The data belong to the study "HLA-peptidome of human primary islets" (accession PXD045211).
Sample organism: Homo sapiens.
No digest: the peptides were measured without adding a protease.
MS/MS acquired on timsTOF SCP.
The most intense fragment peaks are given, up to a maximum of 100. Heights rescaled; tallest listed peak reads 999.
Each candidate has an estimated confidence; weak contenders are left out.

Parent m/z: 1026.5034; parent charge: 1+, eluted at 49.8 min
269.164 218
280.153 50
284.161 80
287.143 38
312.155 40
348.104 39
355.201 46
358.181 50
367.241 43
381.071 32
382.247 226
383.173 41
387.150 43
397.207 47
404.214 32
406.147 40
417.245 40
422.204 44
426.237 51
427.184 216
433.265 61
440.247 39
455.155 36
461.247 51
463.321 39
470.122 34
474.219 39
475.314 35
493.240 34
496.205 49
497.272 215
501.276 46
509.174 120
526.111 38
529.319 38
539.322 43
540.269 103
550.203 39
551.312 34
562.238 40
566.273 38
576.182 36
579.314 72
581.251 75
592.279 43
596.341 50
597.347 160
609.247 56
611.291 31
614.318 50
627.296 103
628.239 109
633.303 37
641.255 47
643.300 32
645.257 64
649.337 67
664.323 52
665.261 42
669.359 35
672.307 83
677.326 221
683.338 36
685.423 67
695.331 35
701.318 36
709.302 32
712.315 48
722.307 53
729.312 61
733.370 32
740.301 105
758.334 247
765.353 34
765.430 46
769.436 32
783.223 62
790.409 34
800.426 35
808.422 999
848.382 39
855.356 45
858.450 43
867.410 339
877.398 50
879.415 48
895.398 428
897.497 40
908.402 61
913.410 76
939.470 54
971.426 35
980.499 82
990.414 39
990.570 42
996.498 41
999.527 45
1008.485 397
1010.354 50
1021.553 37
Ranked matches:
* SMPDVDLHL, very high
Modified residues: none; Share of listed intensity explained: 49%; Protein: Neuroblast differentiation-associated protein AHNAK (AHNAK, Q09666); Precursor neutral mass: 1025.496 Da; Order taken from the database: P3-D4
Annotated peaks:
mz,ion
808.422,y7
895.398,b8
1008.485,prec-H2O
867.410,a8
758.334,b7
382.247,y3
677.326,internal PDVDLH
269.164,y2
427.184,internal PDVD
497.272,y4
540.269,internal PDVDL
645.257,b6
939.470,y8
596.341,y5
877.398,b8-H2O
312.155,internal PDV
790.409,y7-H2O